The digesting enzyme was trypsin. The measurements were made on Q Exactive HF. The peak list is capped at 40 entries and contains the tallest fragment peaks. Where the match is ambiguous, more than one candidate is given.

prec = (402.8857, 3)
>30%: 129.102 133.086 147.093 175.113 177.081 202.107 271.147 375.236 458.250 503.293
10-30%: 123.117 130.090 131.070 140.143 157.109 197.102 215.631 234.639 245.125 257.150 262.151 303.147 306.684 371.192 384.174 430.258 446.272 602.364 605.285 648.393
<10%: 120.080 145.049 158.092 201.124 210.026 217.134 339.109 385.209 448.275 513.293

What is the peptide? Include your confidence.
#1 GRPFM[Oxidation]VGAISR, 99%

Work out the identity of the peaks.
Imm-F at 120.080 | y1-H2O at 157.109 | y1-NH3 at 158.092 | b2-NH3 at 197.102 | y2-NH3 at 245.125 | y2 at 262.151 | b5(2+) at 303.147 | y3 at 375.236 | a4 at 430.258 | y4 at 446.272 | b4 at 458.250 | y5 at 503.293 | y6 at 602.364 | b5 at 605.285